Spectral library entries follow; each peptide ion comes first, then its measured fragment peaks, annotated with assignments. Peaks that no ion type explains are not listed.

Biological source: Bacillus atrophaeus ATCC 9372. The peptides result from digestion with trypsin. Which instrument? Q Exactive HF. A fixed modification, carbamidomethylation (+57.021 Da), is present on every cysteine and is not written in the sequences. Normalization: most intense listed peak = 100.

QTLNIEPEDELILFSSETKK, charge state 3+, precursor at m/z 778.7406
1635.843	28 (y14)
1409.736	9 (y12)
1264.604	23 (b11-H2O)
1169.521	10 (b10)
1165.685	12 (y10)
1151.522	28 (b10-H2O)
1052.597	43 (y9)
1022.477	8 (b9-H2O)
939.511	100 (y8)
882.950	8 (y15++)
873.942	20 (y15-H2O++)
826.428	73 (y7)
818.429	55 (y14++)
699.368	11 (b6)
697.338	10 (internal PEDELI)
681.357	23 (b6-H2O)
679.360	39 (y6)
592.331	12 (y5)
584.255	14 (internal PEDEL)
553.299	21 (b5-NH3)
552.315	7 (b5-H2O)
471.173	24 (internal EPED)
470.258	9 (y8++)
440.213	21 (b4-NH3)
439.230	7 (b4-H2O)
376.255	8 (y3)
357.176	7 (internal NIE)
342.130	15 (internal PED)
325.189	7 (b3-H2O)
275.206	8 (y2)
245.077	6 (internal ED)
230.113	13 (b2)
228.133	27 (internal LN)
227.103	8 (internal EP)
215.139	7 (internal TL)
212.102	9 (b2-H2O)
202.119	6 (a2)
200.139	10 (internal LN-CO)
199.108	7 (internal EP-CO)
Match confidence: secure, 99%

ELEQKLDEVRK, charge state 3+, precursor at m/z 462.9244
887.530	19 (y7)
759.437	58 (y6)
646.349	83 (y5)
629.354	13 (y10++)
572.817	31 (y9++)
563.817	72 (y9-H2O++)
531.324	40 (y4)
508.296	17 (y8++)
499.783	60 (y8-NH3++)
499.291	30 (y8-H2O++)
456.919	31 (p-H2O+++)
444.267	47 (y7++)
435.754	15 (y7-NH3++)
402.281	44 (y3)
380.221	19 (y6++)
303.212	16 (y2)
257.160	30 (y4-H2O++)
243.133	12 (b2)
225.122	31 (b2-H2O)
215.138	62 (a2)
201.644	11 (y3++)
147.113	23 (y1)
130.086	16 (y1-NH3)
129.102	100 (y1-H2O)
102.055	69 (a1)
101.071	15 (immonium Q)
Match confidence: secure, 99%